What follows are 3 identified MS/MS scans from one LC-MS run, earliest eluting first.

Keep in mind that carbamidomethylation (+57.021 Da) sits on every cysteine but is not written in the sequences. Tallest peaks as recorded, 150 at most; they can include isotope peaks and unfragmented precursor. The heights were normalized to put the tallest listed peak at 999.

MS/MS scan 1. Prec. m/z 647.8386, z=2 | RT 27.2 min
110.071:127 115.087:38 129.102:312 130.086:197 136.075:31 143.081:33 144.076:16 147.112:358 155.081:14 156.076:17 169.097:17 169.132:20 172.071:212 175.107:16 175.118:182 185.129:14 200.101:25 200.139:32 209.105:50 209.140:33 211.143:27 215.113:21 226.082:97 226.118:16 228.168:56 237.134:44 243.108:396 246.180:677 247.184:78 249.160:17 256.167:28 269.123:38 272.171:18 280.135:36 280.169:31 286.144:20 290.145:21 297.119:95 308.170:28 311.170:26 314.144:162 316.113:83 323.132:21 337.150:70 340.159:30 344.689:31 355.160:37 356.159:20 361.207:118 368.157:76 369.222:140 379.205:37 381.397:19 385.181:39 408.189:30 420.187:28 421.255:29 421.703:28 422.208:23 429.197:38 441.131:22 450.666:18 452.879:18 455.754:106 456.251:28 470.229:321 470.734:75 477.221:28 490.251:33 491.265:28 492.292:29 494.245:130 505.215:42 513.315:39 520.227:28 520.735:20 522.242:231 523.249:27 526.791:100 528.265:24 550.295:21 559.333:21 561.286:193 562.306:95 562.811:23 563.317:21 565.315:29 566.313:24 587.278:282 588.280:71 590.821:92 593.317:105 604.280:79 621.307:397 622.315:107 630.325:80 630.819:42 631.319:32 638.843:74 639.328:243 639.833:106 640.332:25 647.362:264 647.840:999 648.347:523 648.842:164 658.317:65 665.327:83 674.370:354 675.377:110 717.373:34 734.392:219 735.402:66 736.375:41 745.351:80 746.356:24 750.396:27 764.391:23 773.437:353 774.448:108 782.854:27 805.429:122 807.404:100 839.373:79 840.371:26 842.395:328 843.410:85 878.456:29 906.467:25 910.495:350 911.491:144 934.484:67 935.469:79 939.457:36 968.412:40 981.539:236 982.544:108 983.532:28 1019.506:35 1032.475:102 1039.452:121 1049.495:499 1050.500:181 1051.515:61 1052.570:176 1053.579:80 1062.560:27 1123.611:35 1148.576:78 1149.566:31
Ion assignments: 110.071 (immonium H) | 115.087 (internal AA-CO) | 129.102 (y1-H2O) | 130.086 (y1-NH3) | 143.081 (internal AA) | 144.076 (a2) | 147.112 (y1) | 172.071 (b2) | 185.129 (internal IA) | 200.101 (internal GAA) | 209.140 (internal HV-CO) | 215.113 (a3) | 226.082 (b3-NH3) | 228.168 (y2-H2O) | 237.134 (internal HV) | 243.108 (b3) | 246.180 (y2) | 247.184 (y2 M+1) | 297.119 (b4-NH3) | 308.170 (internal AHV) | 314.144 (b4) | 316.113 (internal AED) | 361.207 (y3) | 368.157 (b5-NH3) | 379.205 (internal AAHV) | 385.181 (b5) | 421.255 (internal AHVI) | 429.197 (internal IAED) | 455.754 (y8^2+) | 456.251 (y8^2+ M+1) | 490.251 (y4) | 491.265 (y9^2+) | 494.245 (a6) | 505.215 (b6-NH3) | 522.242 (b6) | 523.249 (b6 M+1) | 526.791 (y10^2+) | 561.286 (y5) | 562.306 (y11^2+) | 562.811 (y11^2+ M+1) | 563.317 (y11^2+ M+2) | 590.821 (y12^2+) | 593.317 (a7) | 604.280 (b7-NH3) | 621.307 (b7) | 622.315 (b7 M+1) | 638.843 (p-H2O^2+) | 639.328 (p-NH3^2+) | 639.833 (p-NH3^2+ M+1) | 640.332 (p-NH3^2+ M+2) | 647.840 (p^2+) | 648.347 (p^2+ M+1) | 648.842 (p^2+ M+2) | 674.370 (y6) | 675.377 (y6 M+1) | 717.373 (b8-NH3) | 734.392 (b8) | 735.402 (b8 M+1) | 773.437 (y7) | 805.429 (b9) | 910.495 (y8) | 911.491 (y8 M+1) | 934.484 (b10) | 981.539 (y9) | 982.544 (y9 M+1) | 1032.475 (b11-NH3) | 1049.495 (b11) | 1050.500 (b11 M+1) | 1052.570 (y10) | 1053.579 (y10 M+1) | 1123.611 (y11) | 1148.576 (b12)
Best hit: NGAAAHVIAEDVK - 99%
PTMs: none
Protein's organism: Homo sapiens
Precursor neutral mass: 1293.663 Da
Order not shown by the fragments: none

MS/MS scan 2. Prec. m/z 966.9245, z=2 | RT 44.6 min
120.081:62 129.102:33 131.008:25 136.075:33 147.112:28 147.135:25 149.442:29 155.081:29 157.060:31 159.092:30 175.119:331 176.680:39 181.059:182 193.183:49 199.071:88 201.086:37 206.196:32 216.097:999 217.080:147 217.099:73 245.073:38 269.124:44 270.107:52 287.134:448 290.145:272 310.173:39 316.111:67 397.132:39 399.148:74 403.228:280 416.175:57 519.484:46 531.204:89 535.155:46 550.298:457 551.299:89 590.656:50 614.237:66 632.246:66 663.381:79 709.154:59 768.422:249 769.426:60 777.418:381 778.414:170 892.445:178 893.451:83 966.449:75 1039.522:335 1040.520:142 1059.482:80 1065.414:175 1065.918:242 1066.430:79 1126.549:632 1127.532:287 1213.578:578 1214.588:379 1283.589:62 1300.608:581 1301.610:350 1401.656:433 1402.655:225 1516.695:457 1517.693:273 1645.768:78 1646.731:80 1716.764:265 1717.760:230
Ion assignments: 120.081 (immonium F) | 175.119 (y1) | 199.071 (b2-NH3) | 201.086 (internal AE) | 216.097 (b2) | 217.080 (internal DT) | 217.099 (b2 M+1) | 269.124 (b3-H2O) | 270.107 (b3-NH3) | 287.134 (b3) | 290.145 (y2) | 316.111 (internal AED) | 399.148 (b4-NH3) | 403.228 (y3) | 416.175 (b4) | 531.204 (b5) | 550.298 (y4) | 551.299 (y4 M+1) | 614.237 (b6-H2O) | 632.246 (b6) | 663.381 (y5) | 777.418 (y6) | 778.414 (y6 M+1) | 892.445 (y7) | 893.451 (y7 M+1) | 1039.522 (y8) | 1040.520 (y8 M+1) | 1126.549 (y9) | 1213.578 (y10) | 1214.588 (y10 M+1) | 1283.589 (y11-NH3) | 1300.608 (y11) | 1301.610 (y11 M+1) | 1401.656 (y12) | 1402.655 (y12 M+1) | 1516.695 (y13) | 1517.693 (y13 M+1) | 1716.764 (y15) | 1717.760 (y15 M+1)
Best hit: SQAEDTSSSFDNLFIDR selected as M+1 - 90%
PTMs: none
Protein's organism: Homo sapiens
Precursor neutral mass: 1931.834 Da (M+1 peak)
Order not shown by the fragments: S1-Q2

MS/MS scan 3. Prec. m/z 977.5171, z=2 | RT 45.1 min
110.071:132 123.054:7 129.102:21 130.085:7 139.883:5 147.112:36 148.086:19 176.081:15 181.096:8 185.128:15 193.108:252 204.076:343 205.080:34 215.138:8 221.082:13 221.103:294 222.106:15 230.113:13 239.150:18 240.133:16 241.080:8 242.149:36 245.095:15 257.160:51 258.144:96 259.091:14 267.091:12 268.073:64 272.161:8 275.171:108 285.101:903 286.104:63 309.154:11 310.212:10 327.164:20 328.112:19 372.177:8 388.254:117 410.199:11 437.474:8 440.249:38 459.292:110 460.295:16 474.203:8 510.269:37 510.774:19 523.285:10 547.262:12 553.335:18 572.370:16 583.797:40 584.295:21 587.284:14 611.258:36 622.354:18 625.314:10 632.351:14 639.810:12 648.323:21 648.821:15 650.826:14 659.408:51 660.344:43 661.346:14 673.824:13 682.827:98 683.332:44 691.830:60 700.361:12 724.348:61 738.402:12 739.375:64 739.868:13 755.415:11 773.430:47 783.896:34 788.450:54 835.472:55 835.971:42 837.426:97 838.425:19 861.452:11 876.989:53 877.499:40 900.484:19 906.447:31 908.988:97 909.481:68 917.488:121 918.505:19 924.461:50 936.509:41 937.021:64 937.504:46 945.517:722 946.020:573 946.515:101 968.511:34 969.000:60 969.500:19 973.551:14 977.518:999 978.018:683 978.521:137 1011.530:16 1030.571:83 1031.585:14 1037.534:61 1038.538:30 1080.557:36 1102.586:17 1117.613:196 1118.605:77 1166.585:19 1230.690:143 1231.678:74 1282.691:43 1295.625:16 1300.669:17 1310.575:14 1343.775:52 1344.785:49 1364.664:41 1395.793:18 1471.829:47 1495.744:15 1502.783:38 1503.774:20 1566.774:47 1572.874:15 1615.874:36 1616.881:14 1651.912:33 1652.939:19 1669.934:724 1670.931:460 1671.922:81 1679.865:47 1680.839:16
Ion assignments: 110.071 (immonium H) | 129.102 (y1-H2O) | 130.085 (y1-NH3) | 147.112 (y1) | 185.128 (internal LA) | 221.103 (b2-CH4SO) | 222.106 (b2-CH4SO M+1) | 230.113 (internal TQ) | 241.080 (internal EE-H2O) | 242.149 (internal QL) | 245.095 (internal M[+15.9949]P) | 257.160 (y2-H2O) | 258.144 (y2-NH3) | 259.091 (internal EE) | 267.091 (b2-H2O) | 272.161 (internal SLA) | 275.171 (y2) | 285.101 (b2) | 286.104 (b2 M+1) | 309.154 (internal PTQ-H2O) | 327.164 (internal PTQ) | 372.177 (internal IEE) | 388.254 (y3) | 440.249 (internal PTQL) | 459.292 (y4) | 460.295 (y4 M+1) | 474.203 (internal M[+15.9949]PTQ) | 510.269 (b9-H2O^2+) | 510.774 (b9-H2O^2+ M+1) | 547.262 (b5-CH4SO) | 553.335 (internal PTQLL) | 572.370 (y5) | 583.797 (b10^2+) | 584.295 (b10^2+ M+1) | 611.258 (b5) | 639.810 (b11-NH3^2+) | 648.323 (b11^2+) | 648.821 (b11^2+ M+1) | 659.408 (y6) | 660.344 (b6-CH4SO) | 661.346 (b6-CH4SO M+1) | 682.827 (b12-H2O^2+) | 683.332 (b12-H2O^2+ M+1) | 691.830 (b12^2+) | 724.348 (b6) | 739.375 (b13-H2O^2+) | 773.430 (b7-CH4SO) | 783.896 (b14^2+) | 788.450 (y7) | 835.472 (y15^2+) | 835.971 (y15^2+ M+1) | 837.426 (b7) | 838.425 (b7 M+1) | 876.989 (y16-CH4SO^2+) | 877.499 (y16-CH4SO^2+ M+1) | 900.484 (y16-NH3^2+) | 906.447 (b8-H2O) | 908.988 (y16^2+) | 917.488 (y8) | 924.461 (b8) | 945.517 (p-CH4SO^2+) | 946.020 (p-CH4SO^2+ M+1) | 946.515 (p-CH4SO^2+ M+2) | 968.511 (p-H2O^2+) | 969.000 (p-NH3^2+) | 969.500 (p-NH3^2+ M+1) | 973.551 (b9-CH4SO) | 977.518 (p^2+) | 978.018 (p^2+ M+1) | 978.521 (p^2+ M+2) | 1030.571 (y9) | 1037.534 (b9) | 1038.538 (b9 M+1) | 1102.586 (b10-CH4SO) | 1117.613 (y10) | 1166.585 (b10) | 1230.690 (y11) | 1295.625 (b11) | 1343.775 (y12) | 1344.785 (y12 M+1) | 1364.664 (b12-H2O) | 1471.829 (y13) | 1495.744 (b13) | 1502.783 (b14-CH4SO) | 1503.774 (b14-CH4SO M+1) | 1566.774 (b14) | 1572.874 (y14) | 1615.874 (b15-CH4SO) | 1616.881 (b15-CH4SO M+1) | 1651.912 (y15-H2O) | 1669.934 (y15) | 1670.931 (y15 M+1) | 1671.922 (y15 M+2) | 1679.865 (b15)
Best hit: HM[+15.9949]PTQLLSIEESLALQK - 99%
PTMs: oxidation on M2
Protein's organism: Homo sapiens
Precursor neutral mass: 1953.020 Da
Order not shown by the fragments: none

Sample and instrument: The specimen is from Homo sapiens. MS/MS fragmentation: HCD.